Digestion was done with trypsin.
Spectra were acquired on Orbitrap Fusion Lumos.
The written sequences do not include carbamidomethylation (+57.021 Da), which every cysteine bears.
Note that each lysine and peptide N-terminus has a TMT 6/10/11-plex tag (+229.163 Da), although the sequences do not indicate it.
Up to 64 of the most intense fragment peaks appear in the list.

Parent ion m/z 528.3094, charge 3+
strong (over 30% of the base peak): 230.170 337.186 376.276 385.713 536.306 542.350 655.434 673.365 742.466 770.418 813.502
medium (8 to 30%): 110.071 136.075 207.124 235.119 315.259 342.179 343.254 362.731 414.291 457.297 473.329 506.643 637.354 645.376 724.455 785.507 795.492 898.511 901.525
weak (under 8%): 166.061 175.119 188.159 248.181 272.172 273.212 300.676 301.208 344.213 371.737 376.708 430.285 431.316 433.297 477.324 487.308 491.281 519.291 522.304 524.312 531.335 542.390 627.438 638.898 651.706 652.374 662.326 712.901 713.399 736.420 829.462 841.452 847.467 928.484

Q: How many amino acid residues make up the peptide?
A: Residues: 10.

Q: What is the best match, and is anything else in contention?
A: IAQLSAPHCK
Probability: 99%

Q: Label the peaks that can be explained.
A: 110.071 is imm(H) | 207.124 is int PH-CO | 230.170 is cleaved tag | 235.119 is int PH | 315.259 is a1 | 337.186 is y3++ | 343.254 is b1 | 376.276 is y1 | 385.713 is y4++ | 414.291 is b2 | 522.304 is parent-H2O+++ | 524.312 is b8++ | 536.306 is y2 | 542.350 is b3 | 627.438 is a4 | 655.434 is b4 | 673.365 is y3 | 724.455 is b5-H2O | 742.466 is b5 | 770.418 is y4 | 785.507 is a6 | 795.492 is b6-H2O | 813.502 is b6 | 841.452 is y5 | 928.484 is y6

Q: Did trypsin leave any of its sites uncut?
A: None present.

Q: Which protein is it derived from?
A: Aldehyde dehydrogenase domain-containing protein (ALDH8A1, A0ABI7X8L8), residues 270 to 279.

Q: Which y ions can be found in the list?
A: y1, y2, y3, y4, y5 and y6.

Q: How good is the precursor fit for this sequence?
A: Calculated m/z 528.3095 implies an error of -0.2 ppm.